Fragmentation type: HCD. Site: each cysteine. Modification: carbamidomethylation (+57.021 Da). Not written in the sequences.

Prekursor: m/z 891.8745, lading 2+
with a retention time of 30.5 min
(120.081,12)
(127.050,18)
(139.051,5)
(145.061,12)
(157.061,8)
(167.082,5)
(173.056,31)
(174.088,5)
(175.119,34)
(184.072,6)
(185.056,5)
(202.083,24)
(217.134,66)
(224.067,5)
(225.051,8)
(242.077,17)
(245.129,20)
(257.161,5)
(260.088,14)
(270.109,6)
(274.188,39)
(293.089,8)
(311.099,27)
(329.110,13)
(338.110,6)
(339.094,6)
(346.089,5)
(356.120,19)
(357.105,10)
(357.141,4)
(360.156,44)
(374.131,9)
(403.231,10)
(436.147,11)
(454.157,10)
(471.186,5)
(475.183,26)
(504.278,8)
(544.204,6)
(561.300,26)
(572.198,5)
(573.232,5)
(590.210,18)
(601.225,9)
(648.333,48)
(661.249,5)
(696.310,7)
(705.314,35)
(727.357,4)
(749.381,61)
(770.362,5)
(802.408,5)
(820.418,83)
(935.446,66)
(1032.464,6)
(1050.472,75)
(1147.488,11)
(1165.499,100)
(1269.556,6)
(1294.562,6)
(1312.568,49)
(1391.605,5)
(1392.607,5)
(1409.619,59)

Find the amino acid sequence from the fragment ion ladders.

Taking the precursor at m/z 891.8745 with its charge of 2+, we get a neutral mass of 1781.734 Da.

The y series is read from the C-terminus and starts from water plus a proton (19.018):
y1 175.119: +156.101 = R
y2 274.188: +99.069 = V
y3 403.231: +129.043 = E
y4 504.278: +101.047 = T
y5 561.300: +57.022 = G
y6 648.333: +87.033 = S
y7 749.381: +101.048 = T
y8 820.418: +71.037 = A
y9 935.446: +115.028 = D
y10 1050.472: +115.026 = D
y11 1165.499: +115.027 = D
y12 1312.568: +147.069 = F
y13 1409.619: +97.051 = P
From the final y ion to the whole peptide (MH+): 373.12 = a stretch that the mass alone does not identify

b series read N-terminus first; origin at a proton (1.007):
b2 173.056: +172.049 = a gap (could be D + G, in either order)
b3 260.088: +87.032 = S
b4 374.131: +114.043 = N
b5 471.186: +97.055 = P

These steps get as far as [172.049]SNPFDDDATSGTEVR, leaving the gaps open.

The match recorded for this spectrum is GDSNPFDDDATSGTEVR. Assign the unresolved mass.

Gap 172.049 -> GD (172.048)
Calculated mass 1781.734 Da; observed 1781.734 Da.

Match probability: 99%
Fragment matches: 120.081 = immonium F; 145.061 = a(2); 173.056 = b(2); 174.088 = SN-CO internal; 175.119 = y(1); 184.072 = SN-H2O internal; 202.083 = SN internal; 217.134 = PF-CO internal; 242.077 = b(3)-H2O; 245.129 = PF internal; 257.161 = y(2)-NH3; 260.088 = b(3); 274.188 = y(2); 346.089 = DDD internal; 356.120 = b(4)-H2O; 357.105 = b(4)-NH3; 360.156 = PFD internal; 374.131 = b(4); 403.231 = y(3); 454.157 = b(5)-NH3; 471.186 = b(5); 475.183 = PFDD internal; 504.278 = y(4); 561.300 = y(5); 590.210 = PFDDD internal; 601.225 = b(6)-NH3; 648.333 = y(6); 661.249 = PFDDDA internal; 696.310 = y(13)-H2O²⁺; 705.314 = y(13)²⁺; 749.381 = y(7); 802.408 = y(8)-H2O; 820.418 = y(8); 935.446 = y(9); 1032.464 = y(10)-H2O; 1050.472 = y(10); 1147.488 = y(11)-H2O; 1165.499 = y(11); 1294.562 = y(12)-H2O; 1312.568 = y(12); 1391.605 = y(13)-H2O; 1392.607 = y(13)-H2O iso1; 1409.619 = y(13)